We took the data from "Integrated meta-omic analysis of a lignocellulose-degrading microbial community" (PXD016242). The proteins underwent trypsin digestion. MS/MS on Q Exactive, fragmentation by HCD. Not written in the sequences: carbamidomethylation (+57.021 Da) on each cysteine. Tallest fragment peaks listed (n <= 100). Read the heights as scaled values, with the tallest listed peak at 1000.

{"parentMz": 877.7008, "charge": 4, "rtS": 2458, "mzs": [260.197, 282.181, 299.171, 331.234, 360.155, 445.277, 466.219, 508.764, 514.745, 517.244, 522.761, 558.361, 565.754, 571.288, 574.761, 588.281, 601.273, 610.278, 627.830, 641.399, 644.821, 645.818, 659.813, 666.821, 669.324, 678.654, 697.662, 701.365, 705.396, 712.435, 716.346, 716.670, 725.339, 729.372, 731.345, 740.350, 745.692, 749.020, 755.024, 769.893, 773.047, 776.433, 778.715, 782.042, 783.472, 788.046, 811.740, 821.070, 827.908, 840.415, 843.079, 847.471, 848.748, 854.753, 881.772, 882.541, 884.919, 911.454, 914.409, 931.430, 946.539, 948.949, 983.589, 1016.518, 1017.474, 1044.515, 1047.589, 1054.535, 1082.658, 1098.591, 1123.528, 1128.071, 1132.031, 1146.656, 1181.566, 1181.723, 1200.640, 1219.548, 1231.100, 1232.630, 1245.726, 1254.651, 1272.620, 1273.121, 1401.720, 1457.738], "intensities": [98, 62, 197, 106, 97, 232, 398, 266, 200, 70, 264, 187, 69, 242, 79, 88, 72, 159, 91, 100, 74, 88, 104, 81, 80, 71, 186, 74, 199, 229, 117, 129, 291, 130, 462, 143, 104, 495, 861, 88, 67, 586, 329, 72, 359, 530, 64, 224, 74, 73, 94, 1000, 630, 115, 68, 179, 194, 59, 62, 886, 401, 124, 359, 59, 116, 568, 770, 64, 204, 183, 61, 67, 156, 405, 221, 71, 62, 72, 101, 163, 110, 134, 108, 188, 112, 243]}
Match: RLKEECDIPIFHDDQHGTAVVTVAAM[+15.9949]INALK (0.99)
Formula: C152H247N43O48S2; Theoretical neutral mass: 3506.7650 Da; Error: +2.6 ppm; Intensity explained: 71%; Cleavages seen: 22 of 30; Observed mass: 3506.774 Da; Order taken from the database: R1-D7, L30-K31
What each peak is:
260.20,y2
299.17,int INA
331.23,y3
445.28,y4
466.22,b7++
522.76,b8++
558.36,y5
571.29,b9++
627.83,b10++
641.40,y6-CH4SO
678.65,b16+++
697.66,b17+++
701.37,b11++
705.40,y6
712.44,y7-CH4SO
731.35,b18+++
755.02,b19+++
769.89,b12++
776.43,y7
783.47,y8-CH4SO
788.05,b20+++
821.07,b21+++
847.47,y8
854.75,b22+++
882.54,y9-CH4SO
884.92,b14++
911.45,b24+++
914.41,b7-NH3
931.43,b7
946.54,y9
948.95,b15++
983.59,y10-CH4SO
1016.52,a8
1017.47,b16++
1044.52,b8
1047.59,y10
1082.66,y11-CH4SO
1123.53,b19-NH3++
1132.03,b19++
1146.66,y11
1181.57,b20++
1181.72,y12-CH4SO
1200.64,y23-CH4SO++
1231.10,b21++
1232.63,y23++
1245.73,y12
1254.65,b10
1272.62,b22-H2O++
1273.12,b22-NH3++
1401.72,b11